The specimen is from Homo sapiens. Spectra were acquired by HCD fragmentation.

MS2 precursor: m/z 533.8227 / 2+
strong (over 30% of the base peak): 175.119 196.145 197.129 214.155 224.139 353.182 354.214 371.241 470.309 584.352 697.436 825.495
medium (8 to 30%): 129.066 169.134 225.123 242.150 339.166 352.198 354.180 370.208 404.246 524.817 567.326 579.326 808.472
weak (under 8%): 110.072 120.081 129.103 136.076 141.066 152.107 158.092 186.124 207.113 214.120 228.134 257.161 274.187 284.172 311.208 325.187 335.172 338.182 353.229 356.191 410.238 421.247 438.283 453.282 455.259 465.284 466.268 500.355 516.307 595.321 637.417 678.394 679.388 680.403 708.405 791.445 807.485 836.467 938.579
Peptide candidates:
1. QLQINVPVR (0.99)
Modified residues: none; Chemical formula: C47H83N15O13; Calculated monoisotopic mass: 1065.6295 Da; Precursor error: +1.3 ppm; Share of listed intensity explained: 81%; Residues whose order the peaks leave open: none
Ion assignments: y5 = 584.352, y3 = 371.241, b3-NH3 = 353.182, y6 = 697.436, VP internal = 197.129, y7 = 825.495, b2-H2O = 224.139, y1 = 175.119, a2 = 214.155, y4 = 470.309, y3-NH3 = 354.214, b2-NH3 = 225.123, precursor-H2O++ = 524.817, b3-H2O = 352.198, y7-NH3 = 808.472, b2 = 242.150, VP-CO internal = 169.134, y5-NH3 = 567.326, b3 = 370.208, b5-H2O = 579.326, b6-H2O = 678.394, QIN internal = 356.191, b4-NH3 = 466.268, y6-NH3 = 680.403, y8 = 938.579, NV-CO internal = 186.124, IN internal = 228.134, b4-H2O = 465.284, y1-NH3 = 158.092, y2 = 274.187, y4-NH3 = 453.282, y2-NH3 = 257.161, y3-H2O = 353.229, NVPV internal = 410.238, QINV internal = 455.259, NV internal = 214.120